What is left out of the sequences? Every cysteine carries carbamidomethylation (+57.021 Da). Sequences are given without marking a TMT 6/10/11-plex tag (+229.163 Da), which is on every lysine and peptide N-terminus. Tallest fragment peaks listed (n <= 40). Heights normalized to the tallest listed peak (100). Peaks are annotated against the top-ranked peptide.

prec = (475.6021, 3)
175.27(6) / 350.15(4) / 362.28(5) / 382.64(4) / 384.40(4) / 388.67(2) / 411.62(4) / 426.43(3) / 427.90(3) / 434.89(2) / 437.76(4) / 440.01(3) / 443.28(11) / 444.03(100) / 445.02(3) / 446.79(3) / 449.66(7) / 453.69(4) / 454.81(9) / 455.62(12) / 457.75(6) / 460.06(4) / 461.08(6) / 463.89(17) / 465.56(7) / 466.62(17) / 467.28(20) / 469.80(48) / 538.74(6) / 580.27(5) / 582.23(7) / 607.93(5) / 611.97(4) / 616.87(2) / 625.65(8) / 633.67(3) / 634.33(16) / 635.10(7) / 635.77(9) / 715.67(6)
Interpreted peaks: 384.40 = b(6)^2+ | 426.43 = b(2)-NH3 | 443.28 = b(2) or y(9)^2+ | 469.80 = precursor-H2O^3+
Suggested sequence: GRPGIGATHSSR 0.75
Observed mass: 1423.784 Da

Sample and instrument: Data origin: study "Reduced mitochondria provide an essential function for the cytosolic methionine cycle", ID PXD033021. Derived from Paratrimastix pyriformis. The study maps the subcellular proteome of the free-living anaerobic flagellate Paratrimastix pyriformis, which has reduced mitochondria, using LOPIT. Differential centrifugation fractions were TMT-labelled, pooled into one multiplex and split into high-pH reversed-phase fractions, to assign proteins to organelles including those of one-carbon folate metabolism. Recorded for this sample: material: cells; tmt channels: differential centrifugation subcellular fractions (LOPIT). The digest was prepared with trypsin. Tandem mass spectra were obtained on Orbitrap Fusion by means of CID fragmentation. Expect fragment mass errors of up to 0.5 m/z.